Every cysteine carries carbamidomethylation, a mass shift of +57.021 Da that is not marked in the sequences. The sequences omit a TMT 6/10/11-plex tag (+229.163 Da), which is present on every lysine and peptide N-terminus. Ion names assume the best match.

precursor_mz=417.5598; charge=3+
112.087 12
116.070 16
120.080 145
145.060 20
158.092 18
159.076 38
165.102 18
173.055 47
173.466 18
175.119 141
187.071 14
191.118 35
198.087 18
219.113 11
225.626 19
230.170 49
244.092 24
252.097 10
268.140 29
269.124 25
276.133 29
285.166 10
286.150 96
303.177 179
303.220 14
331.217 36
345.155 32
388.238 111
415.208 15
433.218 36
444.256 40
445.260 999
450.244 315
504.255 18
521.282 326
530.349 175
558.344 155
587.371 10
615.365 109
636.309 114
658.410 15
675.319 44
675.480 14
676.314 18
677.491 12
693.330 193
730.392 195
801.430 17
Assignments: 175.119 is y1 +R | 303.177 is y2 +Q | 450.244 is y3 +F | 225.626 is y3^2+ | 521.282 is y4 +A | 636.309 is y5 +D | 693.330 is y6 +G | 331.217 is b1 +T | 388.238 is b2 +G | 445.260 is b3 +G | 558.344 is b4 +L | 615.365 is b5 +G | 730.392 is b6 +D | 801.430 is b7 +A | 158.092 is y1-NH3 | 285.166 is y2-H2O | 286.150 is y2-NH3 | 433.218 is y3-NH3 | 504.255 is y4-NH3 | 675.319 is y6-H2O | 303.220 is a1 | 530.349 is a4 | 587.371 is a5 | 145.060 is GD-CO internal | 159.076 is DA-CO internal | 173.055 is GD internal | 187.071 is DA internal | 191.118 is AF-CO internal | 219.113 is AF internal | 244.092 is GDA internal | 276.133 is FQ internal | 112.087 is immonium R-NH3 | 120.080 is immonium F | 230.170 is cleaved tag
Top hit: TGGLGDAFQR
Certainty: 99%
Lower-ranked matches: n/a
Elemental formula: C51[13C]4H88N15[15N]O17 | Precursor error: -3.4 ppm | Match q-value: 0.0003 | Taxon: Chaetomium thermophilum | Measured neutral mass: 1249.658 Da

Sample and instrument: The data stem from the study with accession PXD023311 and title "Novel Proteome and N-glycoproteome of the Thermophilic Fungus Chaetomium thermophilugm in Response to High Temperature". The sample was prepared from Thermochaetoides thermophila. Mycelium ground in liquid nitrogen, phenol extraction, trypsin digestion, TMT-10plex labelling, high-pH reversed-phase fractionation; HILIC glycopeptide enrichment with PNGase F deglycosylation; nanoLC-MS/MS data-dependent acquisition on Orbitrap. Sample details: strain: CGMCC 3.17990; material: mycelium; medium: CCM medium; time: 3 days growth; temperature: 30, 50 and 55 °C mixed in one TMT set; fraction: 7. The protease here was trypsin. Data were collected with HCD fragmentation on Q Exactive Plus.